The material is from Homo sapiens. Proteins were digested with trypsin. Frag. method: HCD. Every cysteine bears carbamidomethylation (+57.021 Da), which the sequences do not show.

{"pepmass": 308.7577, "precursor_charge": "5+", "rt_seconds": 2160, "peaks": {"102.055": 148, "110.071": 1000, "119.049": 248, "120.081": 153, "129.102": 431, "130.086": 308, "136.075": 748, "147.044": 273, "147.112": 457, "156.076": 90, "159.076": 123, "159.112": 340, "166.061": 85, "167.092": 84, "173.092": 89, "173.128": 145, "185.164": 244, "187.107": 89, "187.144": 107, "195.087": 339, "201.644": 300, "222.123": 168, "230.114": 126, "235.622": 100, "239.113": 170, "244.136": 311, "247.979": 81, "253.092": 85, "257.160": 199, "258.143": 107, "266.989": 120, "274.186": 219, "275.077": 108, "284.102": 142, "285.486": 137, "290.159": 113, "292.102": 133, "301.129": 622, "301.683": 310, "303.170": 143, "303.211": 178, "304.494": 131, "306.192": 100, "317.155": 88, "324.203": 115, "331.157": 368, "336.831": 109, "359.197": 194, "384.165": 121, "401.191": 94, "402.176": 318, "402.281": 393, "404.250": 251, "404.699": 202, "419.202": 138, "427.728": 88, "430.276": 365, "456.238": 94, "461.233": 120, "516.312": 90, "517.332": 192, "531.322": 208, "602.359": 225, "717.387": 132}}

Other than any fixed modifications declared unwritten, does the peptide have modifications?
Yes, as follows: deamidation on N8.

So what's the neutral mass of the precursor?
1538.752 Da = 5 × (m/z − 1.00728).

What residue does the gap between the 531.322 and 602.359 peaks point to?
Between the peaks lies a gap of 71.037, matching alanine (A), for which the residue mass is 71.037.

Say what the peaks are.
147.112 y1 +K; 303.211 y2 +R; 402.281 y3 +V; 201.644 y3²⁺; 531.322 y4 +E; 602.359 y5 +A; 301.683 y5²⁺; 717.387 y6 +N[Deamidated]; 359.197 y6²⁺; 427.728 y7²⁺ +H; 285.486 y7³⁺; 456.238 y8²⁺ +G; 304.494 y8³⁺; 301.129 b2 +YH; 402.176 b3 +T; 129.102 y1-H2O; 130.086 y1-NH3; 257.160 y4-H2O²⁺; 384.165 b3-H2O; 167.092 int. GH-CO; 195.087 int. GH; 239.113 int. HT; 253.092 int. HN[Deamidated]; 102.055 Imm-E; 110.071 Imm-H; 136.075 Imm-Y

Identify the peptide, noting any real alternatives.
YHTINGHN[Deamidated]AEVRK
Confidence: near certain, 99%